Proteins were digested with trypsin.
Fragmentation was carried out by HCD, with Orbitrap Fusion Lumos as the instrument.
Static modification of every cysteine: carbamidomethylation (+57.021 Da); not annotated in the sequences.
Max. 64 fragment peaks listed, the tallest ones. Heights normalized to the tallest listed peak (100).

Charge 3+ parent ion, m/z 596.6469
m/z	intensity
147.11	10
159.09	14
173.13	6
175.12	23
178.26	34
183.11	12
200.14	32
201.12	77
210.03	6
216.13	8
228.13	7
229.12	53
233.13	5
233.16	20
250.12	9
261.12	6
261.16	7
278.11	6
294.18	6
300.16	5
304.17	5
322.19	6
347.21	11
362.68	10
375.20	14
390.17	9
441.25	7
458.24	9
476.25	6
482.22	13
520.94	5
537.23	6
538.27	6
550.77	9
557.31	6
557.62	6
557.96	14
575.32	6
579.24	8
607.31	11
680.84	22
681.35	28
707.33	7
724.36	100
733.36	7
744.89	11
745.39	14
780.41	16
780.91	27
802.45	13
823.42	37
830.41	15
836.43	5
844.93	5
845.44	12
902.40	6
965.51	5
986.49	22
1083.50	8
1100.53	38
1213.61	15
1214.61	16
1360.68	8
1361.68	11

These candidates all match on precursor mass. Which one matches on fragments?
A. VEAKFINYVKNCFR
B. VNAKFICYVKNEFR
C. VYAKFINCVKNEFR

Answer: A
The counts of b and y ions that match are 21 for A, 3 for B and 3 for C.

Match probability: 99%
Fragment ions: 175.12 (y1) | 200.14 (internal AK) | 201.12 (a2) | 228.13 (internal IN) | 229.12 (b2) | 233.16 (internal FI-CO) | 250.12 (internal NY-CO) | 261.16 (internal FI) | 278.11 (internal NY) | 300.16 (b3) | 322.19 (y2) | 347.21 (internal AKF) | 362.68 (y5 2+) | 375.20 (internal FIN) | 476.25 (internal EAKF) | 482.22 (y3) | 538.27 (internal FINY) | 550.77 (y8 2+) | 557.31 (b5-H2O) | 575.32 (b5) | 579.24 (y4-NH3) | 607.31 (y9 2+) | 680.84 (y10 2+) | 681.35 (y10 2+ isotope) | 707.33 (y5-NH3) | 724.36 (y5) | 744.89 (y11 2+) | 745.39 (y11 2+ isotope) | 780.41 (y12 2+) | 780.91 (y12 2+ isotope) | 802.45 (b7) | 823.42 (y6) | 836.43 (y13-NH3 2+) | 844.93 (y13 2+) | 965.51 (b8) | 986.49 (y7) | 1083.50 (y8-NH3) | 1100.53 (y8) | 1213.61 (y9) | 1214.61 (y9 isotope) | 1360.68 (y10) | 1361.68 (y10 isotope)